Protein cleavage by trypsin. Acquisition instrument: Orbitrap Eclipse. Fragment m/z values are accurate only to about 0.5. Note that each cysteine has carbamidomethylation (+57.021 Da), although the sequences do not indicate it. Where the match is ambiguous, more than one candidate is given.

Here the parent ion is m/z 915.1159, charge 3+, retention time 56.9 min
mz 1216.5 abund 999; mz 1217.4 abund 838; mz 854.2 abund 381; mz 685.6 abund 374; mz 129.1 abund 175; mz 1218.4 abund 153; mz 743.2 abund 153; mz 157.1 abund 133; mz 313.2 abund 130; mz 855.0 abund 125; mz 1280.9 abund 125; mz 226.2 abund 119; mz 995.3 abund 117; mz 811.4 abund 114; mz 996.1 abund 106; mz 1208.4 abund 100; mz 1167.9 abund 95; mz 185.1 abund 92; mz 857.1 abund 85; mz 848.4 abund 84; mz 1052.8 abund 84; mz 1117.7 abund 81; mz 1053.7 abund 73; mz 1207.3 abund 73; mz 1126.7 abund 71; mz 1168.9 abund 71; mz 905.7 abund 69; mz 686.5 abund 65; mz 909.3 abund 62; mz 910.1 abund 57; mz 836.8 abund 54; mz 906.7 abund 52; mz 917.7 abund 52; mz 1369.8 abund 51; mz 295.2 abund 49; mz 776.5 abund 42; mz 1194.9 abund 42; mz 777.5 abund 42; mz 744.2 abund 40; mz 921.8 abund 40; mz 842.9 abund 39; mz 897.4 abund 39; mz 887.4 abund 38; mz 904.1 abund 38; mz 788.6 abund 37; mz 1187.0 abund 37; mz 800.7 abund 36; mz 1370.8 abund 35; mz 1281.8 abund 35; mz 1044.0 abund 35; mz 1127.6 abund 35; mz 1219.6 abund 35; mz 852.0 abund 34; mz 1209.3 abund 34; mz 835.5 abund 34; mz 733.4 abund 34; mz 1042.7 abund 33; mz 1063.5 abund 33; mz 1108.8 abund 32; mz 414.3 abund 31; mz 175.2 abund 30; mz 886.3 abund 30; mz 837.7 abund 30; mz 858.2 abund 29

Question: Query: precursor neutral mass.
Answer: 2742.326 Da, from (m/z − 1.00728) × 3.

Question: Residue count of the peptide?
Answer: Residue count: 24.

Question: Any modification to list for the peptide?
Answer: None.

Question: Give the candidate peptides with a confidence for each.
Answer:
1. SPKPTEDFELDDSRPLFPSHVSSR | 0.99

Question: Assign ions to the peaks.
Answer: [(175.2, "y1"), (1369.8, "y12"), (685.6, "y12++"), (743.2, "y13++"), (857.1, "y15++"), (921.8, "y16++"), (995.3, "y17++"), (1052.8, "y18++"), (1167.9, "y20++"), (1216.5, "y21++"), (811.4, "y21+++"), (854.2, "y22+++"), (185.1, "b2"), (313.2, "b3"), (295.2, "b3-H2O"), (909.3, "p-H2O+++"), (1370.8, "y12 iso1")]

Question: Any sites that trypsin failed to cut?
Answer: No missed sites.

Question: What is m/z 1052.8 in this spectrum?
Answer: The ion y18++ gives the peak at m/z 1052.8; it corresponds to the last 18 residues (DFELDDSRPLFPSHVSSR), charge 2+.